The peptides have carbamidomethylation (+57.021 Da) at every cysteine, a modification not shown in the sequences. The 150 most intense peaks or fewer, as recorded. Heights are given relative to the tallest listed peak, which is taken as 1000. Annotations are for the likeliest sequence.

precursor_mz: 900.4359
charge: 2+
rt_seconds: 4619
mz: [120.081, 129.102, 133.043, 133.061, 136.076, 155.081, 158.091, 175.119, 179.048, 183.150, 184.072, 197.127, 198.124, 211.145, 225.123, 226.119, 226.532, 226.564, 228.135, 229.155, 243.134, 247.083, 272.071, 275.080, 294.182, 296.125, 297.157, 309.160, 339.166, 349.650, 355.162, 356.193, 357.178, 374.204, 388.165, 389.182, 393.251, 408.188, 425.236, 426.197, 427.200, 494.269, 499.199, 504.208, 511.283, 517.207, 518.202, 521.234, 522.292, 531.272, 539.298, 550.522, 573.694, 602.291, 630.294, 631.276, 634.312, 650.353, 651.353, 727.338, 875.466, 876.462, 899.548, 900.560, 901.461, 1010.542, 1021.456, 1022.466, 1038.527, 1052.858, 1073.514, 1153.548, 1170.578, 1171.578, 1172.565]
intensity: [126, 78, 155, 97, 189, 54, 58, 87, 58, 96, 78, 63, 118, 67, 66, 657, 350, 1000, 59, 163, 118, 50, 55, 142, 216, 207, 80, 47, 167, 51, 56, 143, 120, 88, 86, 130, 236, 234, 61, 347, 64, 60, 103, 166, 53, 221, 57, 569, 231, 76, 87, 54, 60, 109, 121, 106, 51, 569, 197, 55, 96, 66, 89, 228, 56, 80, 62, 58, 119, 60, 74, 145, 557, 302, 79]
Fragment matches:
y1	133.061
y2	296.125
y4	521.234
y9	1073.514
y10	1170.578
b2	243.134
b3	357.178
b4	517.207
b5	630.294
b6	727.338
y4-NH3	504.208
y10-NH3	1153.548
b2-H2O	225.123
b3-H2O	339.166
b4-H2O	499.199
int PPV	294.182
int EQP	355.162
int LNC	388.165
int PQY	389.182
int PPVV	393.251
int PVVE	425.236
int PPVVE	522.292
int PPVVEQ	650.353
imm(C(cam))	133.043
imm(Y)	136.076
int PPVVEQ isotope	651.353
y10 isotope	1171.578
Sequence: ELNCIPPVVEQPQYN - 99%
Modifications: only the fixed ones
Theoretical neutral mass: 1798.8560 Da
Precursor error: +0.7 ppm
Matched intensity: 46%
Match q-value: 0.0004
Source protein: Aldo/keto reductase (CBS1_02535, A0ABX5QQV1)
Position in protein: 166-180
Organism: Fervidobacterium changbaicum
Specificity: one end was not made by the enzyme
Residues the ladder does not order: E1-L2, P7-Q11, P12-Q13

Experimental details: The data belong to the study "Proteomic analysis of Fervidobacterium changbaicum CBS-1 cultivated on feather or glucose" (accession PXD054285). Origin (species): Fervidobacterium changbaicum. Experimental condition: strain: CBS-1; genome: CP026721. Digestion enzyme: trypsin. Note that the instrument was Orbitrap Exploris 480.